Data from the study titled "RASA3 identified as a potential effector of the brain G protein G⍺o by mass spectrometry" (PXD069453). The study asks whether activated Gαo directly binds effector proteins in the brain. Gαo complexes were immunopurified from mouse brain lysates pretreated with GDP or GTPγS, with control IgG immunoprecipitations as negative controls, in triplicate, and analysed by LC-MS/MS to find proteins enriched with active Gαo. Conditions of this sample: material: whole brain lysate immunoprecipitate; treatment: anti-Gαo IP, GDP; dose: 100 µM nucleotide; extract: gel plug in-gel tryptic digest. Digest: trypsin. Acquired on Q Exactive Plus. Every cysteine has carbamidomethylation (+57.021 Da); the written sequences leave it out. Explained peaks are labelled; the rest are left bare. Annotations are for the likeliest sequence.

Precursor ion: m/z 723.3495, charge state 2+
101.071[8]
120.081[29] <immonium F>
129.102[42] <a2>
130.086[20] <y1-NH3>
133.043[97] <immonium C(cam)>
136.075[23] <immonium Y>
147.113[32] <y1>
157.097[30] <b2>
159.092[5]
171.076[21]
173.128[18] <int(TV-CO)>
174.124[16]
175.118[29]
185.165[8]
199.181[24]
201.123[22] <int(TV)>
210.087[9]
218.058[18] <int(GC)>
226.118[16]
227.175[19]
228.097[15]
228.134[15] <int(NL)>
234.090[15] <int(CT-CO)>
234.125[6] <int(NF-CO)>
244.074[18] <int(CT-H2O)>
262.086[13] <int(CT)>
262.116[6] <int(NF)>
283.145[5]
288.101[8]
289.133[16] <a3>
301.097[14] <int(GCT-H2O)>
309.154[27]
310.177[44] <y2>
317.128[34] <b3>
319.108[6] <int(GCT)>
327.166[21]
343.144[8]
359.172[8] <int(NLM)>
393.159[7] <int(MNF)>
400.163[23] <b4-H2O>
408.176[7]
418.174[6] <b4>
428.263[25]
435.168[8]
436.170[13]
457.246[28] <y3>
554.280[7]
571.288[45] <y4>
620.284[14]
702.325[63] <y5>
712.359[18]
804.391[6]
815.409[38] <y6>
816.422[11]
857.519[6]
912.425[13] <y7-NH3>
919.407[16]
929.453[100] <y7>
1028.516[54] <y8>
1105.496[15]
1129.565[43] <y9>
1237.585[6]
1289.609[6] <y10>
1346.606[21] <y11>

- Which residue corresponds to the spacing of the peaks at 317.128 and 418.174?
  The difference is 101.046, which corresponds to threonine (T), residue mass 101.048.

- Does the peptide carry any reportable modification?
  None.

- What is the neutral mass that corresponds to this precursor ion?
  Neutral mass: 1444.684 Da; formula: (m/z − 1.00728) × 2.

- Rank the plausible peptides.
  VGCTVNLMNFYK
Est. probability: 0.99

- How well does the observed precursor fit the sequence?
  Calculated m/z 723.3494 implies an error of +0.1 ppm.

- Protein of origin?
  Dedicator of cytokinesis protein 3 (Dock3, Q8CIQ7), residues 1214 to 1225.

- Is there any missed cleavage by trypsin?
  No, none.

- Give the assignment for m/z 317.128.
  The signal at m/z 317.128 corresponds to b3, namely the first 3 residues (VGC), charge 1+.